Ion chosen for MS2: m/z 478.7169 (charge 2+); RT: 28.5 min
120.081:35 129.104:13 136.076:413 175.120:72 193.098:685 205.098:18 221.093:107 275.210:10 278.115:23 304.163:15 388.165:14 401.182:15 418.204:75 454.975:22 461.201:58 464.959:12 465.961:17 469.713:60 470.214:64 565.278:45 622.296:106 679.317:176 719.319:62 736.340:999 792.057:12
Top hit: GYGGGFNER
How sure: near certain, 99%
Modifications: none
Formula: C41H57N13O14
Error: +4.7 ppm
Bonds covered: 7 of 8
From protein: Zinc finger Ran-binding domain-containing protein 2 (ZRANB2, O95218)
Location: 101-109
Order not shown by the fragments: G1-Y2
Labelled peaks: 120.081 imm F, 136.076 imm Y, 175.120 y1+, 193.098 a2+, 205.098 internal-GF, 221.093 b2+, 278.115 b3+, 304.163 y2+, 401.182 y3-NH3+, 418.204 y3+, 469.713 p-H2O++, 470.214 p-H2O++ 13C, 565.278 y4+, 622.296 y5+, 679.317 y6+, 719.319 y7-NH3+, 736.340 y7+

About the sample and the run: Sample: Homo sapiens. The method of fragmentation was HCD.